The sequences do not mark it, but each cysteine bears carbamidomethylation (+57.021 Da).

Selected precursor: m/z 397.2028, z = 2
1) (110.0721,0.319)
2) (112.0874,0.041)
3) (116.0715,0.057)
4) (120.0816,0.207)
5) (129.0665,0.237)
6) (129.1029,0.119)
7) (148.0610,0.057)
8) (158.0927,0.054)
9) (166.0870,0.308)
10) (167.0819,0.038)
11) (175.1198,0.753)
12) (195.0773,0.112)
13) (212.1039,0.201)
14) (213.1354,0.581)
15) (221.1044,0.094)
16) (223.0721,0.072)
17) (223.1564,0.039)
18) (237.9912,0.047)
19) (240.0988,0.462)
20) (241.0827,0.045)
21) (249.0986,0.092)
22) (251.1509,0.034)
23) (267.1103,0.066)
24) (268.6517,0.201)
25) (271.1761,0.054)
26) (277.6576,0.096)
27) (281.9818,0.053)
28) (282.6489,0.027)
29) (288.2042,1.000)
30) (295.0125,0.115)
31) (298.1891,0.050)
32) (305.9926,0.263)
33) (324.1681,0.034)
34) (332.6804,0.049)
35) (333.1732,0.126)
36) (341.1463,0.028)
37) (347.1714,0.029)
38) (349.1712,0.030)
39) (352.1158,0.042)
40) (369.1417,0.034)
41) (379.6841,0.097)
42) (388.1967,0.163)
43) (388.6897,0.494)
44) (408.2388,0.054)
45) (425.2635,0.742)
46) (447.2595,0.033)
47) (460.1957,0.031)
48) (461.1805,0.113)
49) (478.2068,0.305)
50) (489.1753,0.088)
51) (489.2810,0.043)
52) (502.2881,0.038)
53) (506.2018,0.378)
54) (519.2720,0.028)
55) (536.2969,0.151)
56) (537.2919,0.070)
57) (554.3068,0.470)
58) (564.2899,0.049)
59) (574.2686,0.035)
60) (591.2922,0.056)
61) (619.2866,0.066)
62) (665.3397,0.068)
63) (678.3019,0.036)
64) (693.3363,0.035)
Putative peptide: (pyro)-QQEHIR, probability 0.90
Modified residues: cyclisation to pyroglutamate on the N-terminus | Formula: C33H52N12O11 | Share of listed intensity explained: 69% | Neutral mass: 792.391 Da | Order taken from the database: Q1-Q2
Annotated peaks:
1) (110.0721,0.319) <imm. H>
2) (112.0874,0.041) <imm. R-NH3>
3) (116.0715,0.057) <unknown>
4) (120.0816,0.207) <unknown>
5) (129.0665,0.237) <unknown>
6) (129.1029,0.119) <unknown>
7) (148.0610,0.057) <unknown>
8) (158.0927,0.054) <y1-NH3>
9) (166.0870,0.308) <unknown>
10) (167.0819,0.038) <unknown>
11) (175.1198,0.753) <y1>
12) (195.0773,0.112) <unknown>
13) (212.1039,0.201) <a2>
14) (213.1354,0.581) <unknown>
15) (221.1044,0.094) <unknown>
16) (223.0721,0.072) <b2-NH3>
17) (223.1564,0.039) <internal-HI-CO>
18) (237.9912,0.047) <unknown>
19) (240.0988,0.462) <b2>
20) (241.0827,0.045) <unknown>
21) (249.0986,0.092) <internal-EH-H2O>
22) (251.1509,0.034) <internal-HI>
23) (267.1103,0.066) <internal-EH>
24) (268.6517,0.201) <y4-H2O^2>
25) (271.1761,0.054) <y2-NH3>
26) (277.6576,0.096) <y4^2>
27) (281.9818,0.053) <unknown>
28) (282.6489,0.027) <unknown>
29) (288.2042,1.000) <y2>
30) (295.0125,0.115) <unknown>
31) (298.1891,0.050) <unknown>
32) (305.9926,0.263) <unknown>
33) (324.1681,0.034) <unknown>
34) (332.6804,0.049) <y5-H2O^2>
35) (333.1732,0.126) <y5-NH3^2>
36) (341.1463,0.028) <a3>
37) (347.1714,0.029) <unknown>
38) (349.1712,0.030) <unknown>
39) (352.1158,0.042) <b3-NH3>
40) (369.1417,0.034) <b3>
41) (379.6841,0.097) <unknown>
42) (388.1967,0.163) <parent-H2O^2>
43) (388.6897,0.494) <parent-NH3^2>
44) (408.2388,0.054) <y3-NH3>
45) (425.2635,0.742) <y3>
46) (447.2595,0.033) <unknown>
47) (460.1957,0.031) <unknown>
48) (461.1805,0.113) <unknown>
49) (478.2068,0.305) <a4>
50) (489.1753,0.088) <b4-NH3>
51) (489.2810,0.043) <unknown>
52) (502.2881,0.038) <unknown>
53) (506.2018,0.378) <b4>
54) (519.2720,0.028) <unknown>
55) (536.2969,0.151) <y4-H2O>
56) (537.2919,0.070) <unknown>
57) (554.3068,0.470) <y4>
58) (564.2899,0.049) <unknown>
59) (574.2686,0.035) <unknown>
60) (591.2922,0.056) <a5>
61) (619.2866,0.066) <b5>
62) (665.3397,0.068) <y5-NH3>
63) (678.3019,0.036) <unknown>
64) (693.3363,0.035) <unknown>

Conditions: Sample source (organism): Homo sapiens. The protein sample was treated with trypsin for digestion. The technique used to fragment the peptides was HCD.